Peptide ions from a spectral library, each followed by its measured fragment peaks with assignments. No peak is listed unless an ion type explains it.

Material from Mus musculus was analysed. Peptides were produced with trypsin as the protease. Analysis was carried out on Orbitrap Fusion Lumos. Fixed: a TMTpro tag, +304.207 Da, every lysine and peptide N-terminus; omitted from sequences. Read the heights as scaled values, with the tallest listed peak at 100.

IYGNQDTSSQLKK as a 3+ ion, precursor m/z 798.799
136.075,5 (immonium Y); 305.214,67 (intact tag); 390.303,40 (a1); 418.298,100 (b1); 451.319,68 (y1);
498.855,7 (y3^2); 553.367,5 (a2); 581.361,35 (b2); 638.382,11 (b3); 752.425,19 (b4);
880.487,9 (b5); 883.621,19 (y2); 972.538,5 (b12^2); 989.051,6 (y12^2); 995.511,31 (b6);
996.708,10 (y3); 1096.560,6 (b7); 1124.759,5 (y4); 1211.795,10 (y5); 1252.604,5 (b9-H2O);
1398.689,8 (b10); 1399.880,14 (y7)
Certainty: almost certain

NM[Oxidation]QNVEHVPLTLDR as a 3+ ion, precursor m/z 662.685
110.071,25 (immonium H); 175.118,17 (y1); 209.139,5 (int. HV-CO); 237.134,5 (int. HV); 267.108,3 (int. EH);
305.213,4 (intact tag); 366.176,3 (int. VEH); 419.257,8 (b1); 538.294,5 (a2); 540.301,4 (int. PLTLD);
566.292,6 (b2); 617.358,2 (y5); 630.351,3 (b3-CH4SO); 694.351,6 (b3); 714.412,100 (y6);
744.393,7 (b4-CH4SO); 808.393,18 (b4); 813.481,17 (y7); 843.462,4 (b5-CH4SO); 907.460,15 (b5);
950.539,17 (y8); 972.505,18 (b6-CH4SO); 1036.503,21 (b6); 1079.581,13 (y9); 1109.564,15 (b7-CH4SO);
1145.567,7 (a7); 1173.562,19 (b7); 1178.651,3 (y10); 1208.633,4 (b8-CH4SO); 1272.629,6 (b8)
Certainty: almost certain

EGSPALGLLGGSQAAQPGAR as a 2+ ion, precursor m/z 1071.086
175.118,36 (y1); 305.214,47 (intact tag); 383.203,50 (y4-NH3); 400.229,70 (y4); 406.261,14 (a1);
434.255,93 (b1); 491.277,39 (b2); 550.315,53 (a3); 578.309,100 (b3); 599.326,21 (y6);
670.360,14 (y7); 718.405,22 (a5); 746.399,49 (b5); 798.423,16 (y8); 859.483,25 (b6);
916.502,44 (b7); 942.474,20 (y10); 999.494,59 (y11); 1001.593,13 (a8); 1029.591,21 (b8);
1112.575,38 (y12); 1142.671,19 (b9); 1225.659,15 (y13); 1282.680,51 (y14); 1395.768,18 (y15);
1563.848,47 (y17); 1707.915,14 (y19)
Certainty: almost certain

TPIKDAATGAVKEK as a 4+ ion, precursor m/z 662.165
305.214,49 (intact tag); 378.268,15 (a1); 406.262,100 (b1); 451.320,66 (y1); 524.856,15 (b4^2);
556.368,16 (y4^2); 580.363,30 (y2); 616.399,17 (b3); 620.400,14 (y6^2); 758.474,15 (int. PIKD);
1012.666,26 (y3); 1163.729,55 (b5); 1234.763,28 (b6); 1239.791,9 (y6); 1305.802,17 (b7);
1322.820,35 (y7-H2O); 1340.840,28 (y7); 1406.852,9 (b8); 1411.878,19 (y8); 1482.914,42 (y9);
1534.907,31 (b10); 1597.944,19 (y10); 2030.238,12 (y11); 2066.263,11 (b12); 2195.316,16 (b13);
2240.380,66 (y13)
Certainty: almost certain